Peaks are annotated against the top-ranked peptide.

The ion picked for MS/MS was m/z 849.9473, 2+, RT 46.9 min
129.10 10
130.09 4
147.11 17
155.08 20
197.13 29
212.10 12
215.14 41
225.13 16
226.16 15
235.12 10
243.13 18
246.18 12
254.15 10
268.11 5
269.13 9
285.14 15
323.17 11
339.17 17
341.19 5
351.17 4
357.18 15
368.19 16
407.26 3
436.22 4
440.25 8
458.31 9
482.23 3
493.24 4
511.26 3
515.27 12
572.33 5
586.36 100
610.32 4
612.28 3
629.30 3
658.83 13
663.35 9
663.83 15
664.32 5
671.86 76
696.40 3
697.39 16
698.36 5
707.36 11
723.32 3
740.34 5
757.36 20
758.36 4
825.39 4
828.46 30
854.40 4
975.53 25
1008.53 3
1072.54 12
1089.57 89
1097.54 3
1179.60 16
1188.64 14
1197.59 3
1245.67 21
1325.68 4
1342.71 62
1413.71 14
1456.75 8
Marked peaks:
586.36	y6
1089.57	y10
671.86	y13^2+
1342.71	y13
215.14	a2
828.46	y8
975.53	y9
1245.67	y12
155.08	int(PG)
243.13	b2
339.17	b3-H2O
147.11	y1
368.19	int(NPGV)
697.39	y7-NH3
225.13	b2-H2O
357.18	b3
1188.64	y11
246.18	y2
212.10	int(NP)
515.27	int(PGVNF)
1072.54	y10-NH3
254.15	int(PGV)
129.10	y1-H2O
269.13	int(NPG)
663.35	y13-NH3^2+
440.25	int(PGSVV)
1456.75	y14
341.19	int(PGSV)
493.24	b5-H2O
1325.68	y13-NH3
130.09	y1-NH3
610.32	b6
436.22	b4-H2O
696.40	y7-H2O
511.26	b5
Best candidate: EINPGVNFNQPGSVVK
Confidence in the match: 0.99
Calculated monoisotopic mass: 1697.8737 Da
Error: +3.7 ppm
Bond coverage: 10 of 15
Taxon: Brucella abortus
Residues whose order the peaks leave open: E1-I2, N9-Q10, P11-V14

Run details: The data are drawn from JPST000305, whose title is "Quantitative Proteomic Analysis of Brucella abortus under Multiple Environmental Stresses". This sample is of Brucella abortus origin. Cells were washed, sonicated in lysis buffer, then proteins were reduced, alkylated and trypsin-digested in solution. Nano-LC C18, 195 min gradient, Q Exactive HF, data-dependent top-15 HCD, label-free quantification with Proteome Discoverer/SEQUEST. Recorded for this sample: strain: 104-M; material: cells. The proteins had been digested by trypsin.